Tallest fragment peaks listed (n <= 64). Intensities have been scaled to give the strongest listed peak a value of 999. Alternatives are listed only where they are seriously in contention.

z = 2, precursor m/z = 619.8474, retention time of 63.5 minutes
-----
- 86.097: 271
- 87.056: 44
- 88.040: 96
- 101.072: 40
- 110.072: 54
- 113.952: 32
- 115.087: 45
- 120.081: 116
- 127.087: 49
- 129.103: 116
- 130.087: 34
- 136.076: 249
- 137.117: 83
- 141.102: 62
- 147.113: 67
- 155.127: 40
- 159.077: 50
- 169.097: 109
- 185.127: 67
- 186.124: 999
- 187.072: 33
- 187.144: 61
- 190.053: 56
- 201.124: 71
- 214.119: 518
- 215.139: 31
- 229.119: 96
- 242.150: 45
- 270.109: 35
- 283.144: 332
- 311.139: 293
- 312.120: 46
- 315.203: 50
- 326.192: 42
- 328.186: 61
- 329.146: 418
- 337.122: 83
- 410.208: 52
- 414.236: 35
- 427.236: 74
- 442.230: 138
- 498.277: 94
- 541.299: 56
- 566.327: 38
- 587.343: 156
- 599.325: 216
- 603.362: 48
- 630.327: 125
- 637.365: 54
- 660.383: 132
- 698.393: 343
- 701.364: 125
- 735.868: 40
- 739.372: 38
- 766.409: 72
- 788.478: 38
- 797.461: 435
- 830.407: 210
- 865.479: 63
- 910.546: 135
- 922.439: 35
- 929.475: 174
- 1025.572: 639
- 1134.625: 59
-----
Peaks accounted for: 86.10 is immonium L/I, 87.06 is a1, 88.04 is immonium D, 137.12 is y1-H2O, 155.13 is y1, 159.08 is internal TG, 186.12 is a2, 201.12 is internal VT, 214.12 is b2, 229.12 is internal DI, 311.14 is b3-H2O, 312.12 is b3-NH3, 326.19 is y3, 328.19 is internal VDI, 329.15 is b3, 414.24 is a4, 427.24 is y4, 442.23 is b4, 498.28 is y5, 541.30 is b5, 599.33 is y6, 698.39 is y7, 797.46 is y8, 910.55 is y9, 1025.57 is y10
Leading candidate: NVDIVVTATGNK(+8) (firm, 99%)
Modified residues: a heavy SILAC label on K12 | Theoretical neutral mass: 1237.6758 Da | Protein match: Adenosylhomocysteinase-like 1 (AhcyL1, Q9VZX9) | Precursor neutral mass: 1237.680 Da | Order taken from the database: N1-V2, G10-N11

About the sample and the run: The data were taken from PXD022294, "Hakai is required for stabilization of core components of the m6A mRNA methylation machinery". The sample was prepared from Drosophila melanogaster. Digestion: trypsin. Fragmentation: HCD; instrument: Q Exactive Plus.